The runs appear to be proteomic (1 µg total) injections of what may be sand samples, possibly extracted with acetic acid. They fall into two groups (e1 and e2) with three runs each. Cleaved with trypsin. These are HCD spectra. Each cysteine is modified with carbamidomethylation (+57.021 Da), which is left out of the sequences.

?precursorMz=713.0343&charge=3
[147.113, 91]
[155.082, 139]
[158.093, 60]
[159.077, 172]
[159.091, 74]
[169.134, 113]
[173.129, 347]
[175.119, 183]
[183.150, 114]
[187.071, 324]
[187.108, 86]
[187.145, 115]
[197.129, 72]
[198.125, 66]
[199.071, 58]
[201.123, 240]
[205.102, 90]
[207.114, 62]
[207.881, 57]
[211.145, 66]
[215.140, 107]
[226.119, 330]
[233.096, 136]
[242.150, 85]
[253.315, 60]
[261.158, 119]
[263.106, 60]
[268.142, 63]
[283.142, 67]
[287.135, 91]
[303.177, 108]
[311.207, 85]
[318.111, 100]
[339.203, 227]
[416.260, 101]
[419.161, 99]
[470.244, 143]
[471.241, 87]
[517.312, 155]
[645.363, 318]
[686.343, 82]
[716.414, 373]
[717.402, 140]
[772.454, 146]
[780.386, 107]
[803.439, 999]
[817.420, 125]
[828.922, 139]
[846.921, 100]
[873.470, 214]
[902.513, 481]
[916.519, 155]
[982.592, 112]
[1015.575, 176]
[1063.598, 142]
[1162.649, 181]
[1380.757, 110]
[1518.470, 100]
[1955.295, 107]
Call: GEMTPGALMSFLVSAQTIQR [very strong, 99%]
Mods: none
Molecular formula: C92H153N25O29S2
Monoisotopic mass: 2136.0707 Da
Precursor mass error: +4.8 ppm
Fragment assignments:
155.082 PG internal
158.093 y1-NH3
159.077 a2
175.119 y1
187.071 b2
187.108 VS internal
187.145 TI-CO internal
197.129 TI-H2O internal
205.102 MT-CO internal
215.140 TI internal
226.119 PGA internal
233.096 MT internal
242.150 IQ internal
287.135 SAQ internal
303.177 y2
318.111 b3
339.203 PGAL internal
416.260 y3
419.161 b4
470.244 PGALM internal
517.312 y4
645.363 y5
716.414 y6
803.439 y7
902.513 y8
1015.575 y9
1162.649 y10
1380.757 y12